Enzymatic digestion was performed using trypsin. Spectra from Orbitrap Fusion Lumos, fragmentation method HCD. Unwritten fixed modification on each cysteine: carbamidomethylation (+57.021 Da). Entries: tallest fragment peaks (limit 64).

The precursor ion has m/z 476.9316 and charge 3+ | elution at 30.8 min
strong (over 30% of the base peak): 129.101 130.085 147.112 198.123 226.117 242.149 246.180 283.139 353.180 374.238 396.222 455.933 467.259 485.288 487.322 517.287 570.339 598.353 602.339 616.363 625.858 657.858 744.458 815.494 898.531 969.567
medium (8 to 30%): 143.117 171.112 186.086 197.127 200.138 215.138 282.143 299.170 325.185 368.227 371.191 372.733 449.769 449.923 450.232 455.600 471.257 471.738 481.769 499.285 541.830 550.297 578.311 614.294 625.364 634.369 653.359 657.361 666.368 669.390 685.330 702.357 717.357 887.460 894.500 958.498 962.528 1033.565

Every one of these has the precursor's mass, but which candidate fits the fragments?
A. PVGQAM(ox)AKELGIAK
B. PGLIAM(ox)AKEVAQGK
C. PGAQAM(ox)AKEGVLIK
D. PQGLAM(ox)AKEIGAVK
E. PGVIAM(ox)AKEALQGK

The answer is D, PQGLAM(ox)AKEIGAVK. Compare the matched b and y ions: 3 for A, 2 for B, 4 for C, 21 for D and 2 for E.

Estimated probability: 0.99
Marked peaks:
y1-H2O 129.10
y1-NH3 130.09
int(GL-CO) 143.12
y1 147.11
int(GL) 171.11
int(QG) 186.09
a2 198.12
int(AK) 200.14
b2 226.12
int(GLA) 242.15
y2 246.18
b3 283.14
int(QGL) 299.17
a4 368.23
int(EIGA) 371.19
y7²⁺ 372.73
y4 374.24
b4 396.22
y9-CH4SO²⁺ 449.77
b5-NH3 450.23
parent-CH4SO³⁺ 455.60
parent-CH4SO³⁺ 13C 455.93
b5 467.26
parent-NH3³⁺ 471.26
b9²⁺ 471.74
y9²⁺ 481.77
y10-CH4SO²⁺ 485.29
y5 487.32
y10²⁺ 517.29
b6-CH4SO 550.30
y12-CH4SO²⁺ 570.34
y6-H2O 598.35
y12²⁺ 602.34
b6 614.29
y6 616.36
y13-CH4SO²⁺ 634.37
y13-H2O²⁺ 657.36
y13-NH3²⁺ 657.86
y13²⁺ 666.37
b7 685.33
y7 744.46
y8 815.49
y9-CH4SO 898.53
y9 962.53
y10-CH4SO 969.57
y10 1033.57